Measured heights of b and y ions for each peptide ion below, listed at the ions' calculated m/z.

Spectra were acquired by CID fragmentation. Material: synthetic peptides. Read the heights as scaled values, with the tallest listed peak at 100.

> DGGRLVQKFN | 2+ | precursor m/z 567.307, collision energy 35
<pre>
{280.129, 13%} <y2>
{363.698, 3%} <b7²⁺>
{386.178, 5%} <b4>
{408.224, 9%} <y3>
{427.746, 3%} <b8²⁺>
{452.772, 9%} <y7²⁺>
{481.283, 3%} <y8²⁺>
{499.262, 4%} <b5>
{501.280, 100%} <b9²⁺>
{509.793, 67%} <y9²⁺>
{536.283, 14%} <y4>
{598.331, 24%} <b6>
{635.351, 2%} <y5>
{726.389, 40%} <b7>
{748.435, 4%} <y6>
{854.484, 39%} <b8>
{904.536, 1%} <y7>
{1001.553, 1%} <b9>
</pre>

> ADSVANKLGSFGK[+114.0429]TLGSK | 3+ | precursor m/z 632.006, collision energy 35
<pre>
{187.071, 1%} <b2>
{234.145, 1%} <y2>
{274.103, 3%} <b3>
{291.166, 5%} <y3>
{373.172, 2%} <b4>
{374.222, 2%} <y6²⁺>
{402.732, 4%} <y7²⁺>
{404.250, 3%} <y4>
{444.209, 3%} <b5>
{472.246, 1%} <b10²⁺>
{476.267, 6%} <y8²⁺>
{505.298, 6%} <y5>
{519.783, 3%} <y9²⁺>
{545.780, 3%} <b11²⁺>
{548.293, 7%} <y10²⁺>
{558.252, 8%} <b6>
{574.291, 5%} <b12²⁺>
{604.835, 8%} <y11²⁺>
{668.883, 2%} <y12²⁺>
{686.347, 2%} <b7>
{695.360, 2%} <b13²⁺>
{725.904, 27%} <y13²⁺>
{747.436, 3%} <y6>
{761.423, 100%} <y14²⁺>
{799.431, 4%} <b8>
{802.426, 3%} <b15²⁺>
{804.457, 12%} <y7>
{810.957, 20%} <y15²⁺>
{830.936, 2%} <b16²⁺>
{854.473, 39%} <y16²⁺>
{856.452, 3%} <b9>
{874.452, 4%} <b17²⁺>
{911.987, 3%} <y17²⁺>
{943.484, 3%} <b10>
{951.526, 3%} <y8>
{1038.558, 1%} <y9>
{1090.553, 1%} <b11>
{1095.579, 2%} <y10>
{1208.663, 1%} <y11>
</pre>

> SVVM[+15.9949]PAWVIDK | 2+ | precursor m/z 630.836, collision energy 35
<pre>
{187.108, 6%} <b2>
{262.140, 2%} <y2>
{286.176, 20%} <b3>
{375.224, 8%} <y3>
{414.734, 8%} <y7²⁺>
{433.212, 30%} <b4>
{474.292, 17%} <y4>
{488.252, 24%} <y8²⁺>
{530.264, 10%} <b5>
{537.786, 99%} <y9²⁺>
{587.320, 16%} <y10²⁺>
{601.301, 16%} <b6>
{660.372, 4%} <y5>
{731.409, 6%} <y6>
{787.381, 10%} <b7>
{828.461, 100%} <y7>
{886.449, 8%} <b8>
{975.497, 24%} <y8>
{999.533, 6%} <b9>
{1074.565, 17%} <y9>
{1114.560, 4%} <b10>
</pre>

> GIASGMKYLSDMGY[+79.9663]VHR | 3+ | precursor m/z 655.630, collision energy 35
<pre>
{242.150, 6%} <b3>
{312.178, 9%} <y2>
{323.173, 1%} <b7²⁺>
{327.642, 3%} <y4²⁺>
{329.182, 5%} <b4>
{356.152, 20%} <y5²⁺>
{386.203, 2%} <b5>
{411.246, 16%} <y3>
{421.673, 29%} <y6²⁺>
{461.247, 3%} <b9²⁺>
{479.186, 15%} <y7²⁺>
{504.763, 9%} <b10²⁺>
{517.244, 12%} <b6>
{522.702, 18%} <y8²⁺>
{562.276, 25%} <b11²⁺>
{579.244, 7%} <y9²⁺>
{627.797, 18%} <b12²⁺>
{645.339, 2%} <b7>
{711.297, 100%} <y5>
{724.823, 20%} <y11²⁺>
{777.822, 4%} <b14²⁺>
{790.344, 15%} <y12²⁺>
{808.402, 12%} <b8>
{818.854, 55%} <y13²⁺>
{827.356, 3%} <b15²⁺>
{842.338, 23%} <y6>
{862.370, 52%} <y14²⁺>
{895.886, 12%} <b16²⁺>
{897.889, 84%} <y15²⁺>
{921.486, 13%} <b9>
{954.431, 4%} <y16²⁺>
{957.365, 10%} <y7>
{1008.518, 6%} <b10>
{1044.397, 13%} <y8>
{1123.545, 26%} <b11>
{1157.481, 3%} <y9>
{1254.586, 3%} <b12>
{1320.544, 3%} <y10>
</pre>

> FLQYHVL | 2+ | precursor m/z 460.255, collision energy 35
<pre>
{231.170, 3%} <y2>
{261.160, 39%} <b2>
{330.179, 7%} <y5²⁺>
{345.174, 3%} <b5²⁺>
{368.229, 6%} <y3>
{386.721, 4%} <y6²⁺>
{389.218, 15%} <b3>
{394.708, 10%} <b6²⁺>
{531.293, 36%} <y4>
{552.282, 2%} <b4>
{659.351, 100%} <y5>
{689.341, 6%} <b5>
{772.435, 6%} <y6>
{788.409, 8%} <b6>
</pre>

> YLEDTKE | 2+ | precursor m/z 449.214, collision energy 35
<pre>
{148.060, 4%} <y1>
{276.155, 2%} <y2>
{277.155, 39%} <b2>
{377.203, 12%} <y3>
{406.197, 6%} <b3>
{492.230, 12%} <y4>
{521.224, 8%} <b4>
{621.273, 100%} <y5>
{622.272, 28%} <b5>
{734.357, 6%} <y6>
{750.367, 8%} <b6>
</pre>

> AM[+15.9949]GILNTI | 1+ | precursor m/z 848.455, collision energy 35
<pre>
{276.101, 5%} <b3>
{347.193, 4%} <y3>
{389.185, 37%} <b4>
{460.277, 19%} <y4>
{502.269, 68%} <b5>
{573.361, 2%} <y5>
{616.312, 64%} <b6>
{630.382, 30%} <y6>
{717.360, 100%} <b7>
{777.417, 4%} <y7>
</pre>

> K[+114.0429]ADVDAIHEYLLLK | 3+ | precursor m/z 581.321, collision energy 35
<pre>
{215.108, 2%} <b3²⁺>
{260.197, 8%} <y2>
{314.182, 12%} <b2>
{322.156, 2%} <b5²⁺>
{373.281, 7%} <y3>
{429.209, 9%} <b3>
{458.269, 81%} <y7²⁺>
{482.746, 21%} <b8²⁺>
{486.365, 5%} <y4>
{514.811, 11%} <y8²⁺>
{528.278, 5%} <b4>
{547.267, 15%} <b9²⁺>
{550.329, 52%} <y9²⁺>
{607.843, 18%} <y10²⁺>
{628.799, 11%} <b10²⁺>
{643.305, 28%} <b5>
{649.428, 20%} <y5>
{657.377, 44%} <y11²⁺>
{685.341, 28%} <b11²⁺>
{714.342, 16%} <b6>
{714.890, 100%} <y12²⁺>
{741.883, 35%} <b12²⁺>
{750.409, 39%} <y13²⁺>
{778.471, 43%} <y6>
{798.425, 23%} <b13²⁺>
{827.426, 28%} <b7>
{915.530, 31%} <y7>
{1028.614, 3%} <y8>
{1099.651, 2%} <y9>
{1214.678, 2%} <y10>
</pre>

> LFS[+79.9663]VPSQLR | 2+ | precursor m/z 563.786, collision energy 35
<pre>
{261.160, 11%} <b2>
{288.203, 2%} <y2>
{300.677, 6%} <y5²⁺>
{428.158, 6%} <b3>
{503.294, 2%} <y4>
{507.244, 4%} <y8²⁺>
{527.227, 1%} <b4>
{600.346, 100%} <y5>
{699.415, 5%} <y6>
{866.413, 16%} <y7>
</pre>

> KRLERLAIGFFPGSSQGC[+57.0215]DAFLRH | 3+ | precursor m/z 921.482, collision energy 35
<pre>
{527.330, 4%} <b4>
{592.867, 4%} <b10²⁺>
{643.367, 29%} <y5>
{666.401, 11%} <b11²⁺>
{716.325, 7%} <y13²⁺>
{867.552, 4%} <b7>
{891.904, 7%} <y16²⁺>
{894.499, 7%} <b16²⁺>
{975.447, 7%} <y8>
{1060.539, 100%} <b19²⁺>
{1096.057, 4%} <b20²⁺>
{1118.558, 11%} <y20²⁺>
{1169.592, 7%} <b21²⁺>
{1226.134, 7%} <b22²⁺>
{1239.621, 7%} <y22²⁺>
{1431.643, 11%} <y13>
</pre>

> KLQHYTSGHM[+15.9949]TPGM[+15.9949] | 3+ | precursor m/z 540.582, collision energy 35
<pre>
{166.053, 10%} <y1>
{223.075, 5%} <y2>
{254.156, 1%} <b4²⁺>
{320.127, 27%} <y3>
{335.687, 4%} <b5²⁺>
{353.138, 2%} <y6²⁺>
{370.245, 2%} <b3>
{386.211, 9%} <b6²⁺>
{421.175, 4%} <y4>
{425.165, 3%} <y8²⁺>
{429.727, 2%} <b7²⁺>
{458.238, 3%} <b8²⁺>
{475.689, 4%} <y9²⁺>
{507.304, 23%} <b4>
{526.767, 8%} <b9²⁺>
{557.221, 4%} <y10²⁺>
{568.211, 3%} <y5>
{600.285, 10%} <b10²⁺>
{625.750, 3%} <y11²⁺>
{650.809, 63%} <b11²⁺>
{670.367, 8%} <b5>
{689.779, 4%} <y12²⁺>
{699.335, 5%} <b12²⁺>
{705.269, 3%} <y6>
{727.846, 100%} <b13²⁺>
{746.321, 22%} <y13²⁺>
{762.291, 2%} <y7>
{771.415, 2%} <b6>
{849.323, 6%} <y8>
{915.468, 3%} <b8>
{950.371, 3%} <y9>
</pre>